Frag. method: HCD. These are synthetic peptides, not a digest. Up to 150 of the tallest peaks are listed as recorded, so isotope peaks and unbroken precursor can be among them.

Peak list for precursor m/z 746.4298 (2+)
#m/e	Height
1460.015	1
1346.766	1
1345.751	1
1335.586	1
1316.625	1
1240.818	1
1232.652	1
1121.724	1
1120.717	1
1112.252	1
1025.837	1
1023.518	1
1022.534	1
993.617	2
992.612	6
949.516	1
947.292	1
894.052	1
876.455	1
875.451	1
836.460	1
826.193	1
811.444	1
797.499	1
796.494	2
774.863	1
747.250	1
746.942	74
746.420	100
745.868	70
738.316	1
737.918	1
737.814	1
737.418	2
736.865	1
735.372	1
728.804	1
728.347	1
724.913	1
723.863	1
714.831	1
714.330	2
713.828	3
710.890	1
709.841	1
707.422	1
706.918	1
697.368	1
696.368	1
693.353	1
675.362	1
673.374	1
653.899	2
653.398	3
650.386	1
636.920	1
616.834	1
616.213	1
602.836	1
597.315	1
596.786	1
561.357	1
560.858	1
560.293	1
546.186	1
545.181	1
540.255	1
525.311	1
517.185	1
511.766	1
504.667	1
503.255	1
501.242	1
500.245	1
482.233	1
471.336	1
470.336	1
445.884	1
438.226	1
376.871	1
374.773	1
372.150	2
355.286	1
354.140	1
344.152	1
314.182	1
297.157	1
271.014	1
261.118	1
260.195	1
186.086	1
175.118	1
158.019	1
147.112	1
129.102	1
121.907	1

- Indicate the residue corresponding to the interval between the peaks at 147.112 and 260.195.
  Gap 113.083: leucine or isoleucine (L/I), residue mass 113.084.

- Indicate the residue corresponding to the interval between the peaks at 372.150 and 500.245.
  The observed gap, 128.095, agrees with the residue mass of lysine (K), 128.095.

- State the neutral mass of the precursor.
  Evaluating 2 × (m/z − 1.00728) gives 1490.845 Da.

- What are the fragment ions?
  147.11 (y1 +K) | 260.20 (y2 +L) | 470.34 (y4 +PL) | 796.49 (y7 +PTQ) | 992.61 (y9 +PV) | 1120.72 (y10 +K) | 560.86 (y10++) | 653.40 (y12++ +GQ) | 372.15 (b4) | 500.25 (b5 +K) | 696.37 (b7 +PV) | 1022.53 (b10 +PTQ) | 511.77 (b10++) | 560.29 (b11++ +P) | 1232.65 (b12 +L) | 616.83 (b12++) | 1345.75 (b13 +L) | 673.37 (b13++) | 129.10 (y1-H2O) | 354.14 (b4-H2O) | 482.23 (b5-H2O) | 503.26 (b10-NH3++) | 737.42 (p-H2O++) | 186.09 (internal GQ) | 314.18 (internal GQK) | 650.39 (internal PTQPLL) | 471.34 (y4 iso1) | 561.36 (y10++ iso1) | 653.90 (y12++ iso1) | 697.37 (b7 iso1) | 737.92 (p-H2O++ iso1) | 797.50 (y7 iso1) | 993.62 (y9 iso1) | 1121.72 (y10 iso1) | 1346.77 (b13 iso1)

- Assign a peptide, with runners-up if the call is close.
  ADGQKPVPTQPLLK
Confidence in the match: 99%

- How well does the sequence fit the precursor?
  Calculated m/z 746.4301 implies an error of -0.4 ppm.

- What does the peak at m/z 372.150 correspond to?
  The ion at m/z 372.150 is b4, corresponding to the first 4 residues (ADGQ), charge 1+.